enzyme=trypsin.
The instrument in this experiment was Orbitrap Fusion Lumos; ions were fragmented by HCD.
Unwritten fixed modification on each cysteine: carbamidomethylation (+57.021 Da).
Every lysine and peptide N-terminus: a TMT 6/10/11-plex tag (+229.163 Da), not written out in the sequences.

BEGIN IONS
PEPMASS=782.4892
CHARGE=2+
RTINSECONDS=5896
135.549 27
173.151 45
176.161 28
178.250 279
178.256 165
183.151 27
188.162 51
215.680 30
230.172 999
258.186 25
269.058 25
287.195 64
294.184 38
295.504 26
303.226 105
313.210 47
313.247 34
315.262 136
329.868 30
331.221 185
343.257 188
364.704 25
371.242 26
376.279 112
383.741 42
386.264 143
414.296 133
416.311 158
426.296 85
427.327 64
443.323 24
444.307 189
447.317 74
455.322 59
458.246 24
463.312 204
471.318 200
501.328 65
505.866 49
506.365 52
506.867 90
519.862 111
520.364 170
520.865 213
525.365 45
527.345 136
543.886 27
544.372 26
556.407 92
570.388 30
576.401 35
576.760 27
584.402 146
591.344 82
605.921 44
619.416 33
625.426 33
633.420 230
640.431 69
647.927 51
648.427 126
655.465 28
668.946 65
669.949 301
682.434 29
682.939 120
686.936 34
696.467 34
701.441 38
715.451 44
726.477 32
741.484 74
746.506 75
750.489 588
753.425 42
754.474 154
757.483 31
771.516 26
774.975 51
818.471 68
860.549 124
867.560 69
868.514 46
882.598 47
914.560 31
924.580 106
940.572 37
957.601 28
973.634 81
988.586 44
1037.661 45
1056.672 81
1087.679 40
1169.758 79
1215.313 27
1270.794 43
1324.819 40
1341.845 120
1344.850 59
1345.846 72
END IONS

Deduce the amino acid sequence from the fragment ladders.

The precursor's neutral mass is 1562.964 Da, given m/z 782.4892 and charge 2+.

y ladder (C-terminus first), start = water + proton (19.018):
y1 376.279: +357.261 = K(+229.16)
y2 463.312: +87.033 = S
y3 576.401: +113.089 = L/I
y4 633.420: +57.019 = G
y5 746.506: +113.086 = L/I
y6 860.549: +114.043 = N
y7 973.634: +113.085 = L/I
Final y -> MH+: 590.34 = a gap, not read here

Starting from a proton (1.007), the b series reads from the N-terminus:
b1 331.221: +330.214 = T with the terminal +229.16
b2 444.307: +113.086 = L/I
b3 591.344: +147.037 = M(+15.99)
b5 818.471: +227.127 = a gap consistent with A + R, or L/I + N, or Q + V
b7 988.586: +170.115 = a gap consistent with A + V, or G + L/I
The gap from the last b ion to the whole peptide (MH+, less water) is 557.37, which corresponds to a gap, not read here

The match is TIM[+15.9949]LNIGISK (calculated mass 1562.947 Da). Caveat: nothing in these steps tells L from I.

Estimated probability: 0.99
Annotated peaks: 376.279 -> y1+ +K, 463.312 -> y2+ +S, 576.401 -> y3+ +I, 633.420 -> y4+ +G, 746.506 -> y5+ +I, 860.549 -> y6+ +N, 973.634 -> y7+ +L, 331.221 -> b1+ +T, 444.307 -> b2+ +I, 591.344 -> b3+ +M[+15.9949], 818.471 -> b5+ +LN, 988.586 -> b7+ +IG, 1056.672 -> y8-CH4SO+, 1169.758 -> y9-CH4SO+, 426.296 -> b2-H2O+, 527.345 -> b3-CH4SO+, 640.431 -> b4-CH4SO+, 754.474 -> b5-CH4SO+, 867.560 -> b6-CH4SO+, 924.580 -> b7-CH4SO+, 1037.661 -> b8-CH4SO+, 303.226 -> a1+, 416.311 -> a2+, 750.489 -> parent-CH4SO++, 230.172 -> whole tag